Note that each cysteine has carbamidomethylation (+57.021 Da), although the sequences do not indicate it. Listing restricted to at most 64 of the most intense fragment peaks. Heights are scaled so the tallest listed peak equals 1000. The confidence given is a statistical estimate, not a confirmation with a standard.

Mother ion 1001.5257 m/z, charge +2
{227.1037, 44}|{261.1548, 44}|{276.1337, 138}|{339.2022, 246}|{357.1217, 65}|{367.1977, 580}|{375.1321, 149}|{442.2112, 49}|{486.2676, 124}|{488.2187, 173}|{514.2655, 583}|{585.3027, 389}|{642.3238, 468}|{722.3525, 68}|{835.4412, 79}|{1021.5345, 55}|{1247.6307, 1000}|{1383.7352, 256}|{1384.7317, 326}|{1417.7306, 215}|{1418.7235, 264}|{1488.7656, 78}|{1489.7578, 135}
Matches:
1. [Gln->pyro-Glu]-QAALFAGLPESVICTTVNK [0.90]
Mods: cyclisation to pyroglutamate on the N-terminus | Precursor error: +6.4 ppm
Marked peaks: 227.1037 int. PE, 261.1548 y2, 276.1337 int. FAG, 339.2022 a4, 367.1977 b4, 486.2676 a5, 514.2655 b5, 585.3027 b6, 642.3238 b7, 722.3525 y6, 835.4412 y7, 1021.5345 y9, 1247.6307 y11, 1417.7306 y13, 1418.7235 y13+i, 1488.7656 y14, 1489.7578 y14+i

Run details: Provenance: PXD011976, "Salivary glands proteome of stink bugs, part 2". The sample derives from Nezara viridula. The sample: material: salivary glands; sex and stage: mature female; extract: soluble protein extract, trypsin digest. Digestion: trypsin. The mass spectrometer was Q Exactive Plus.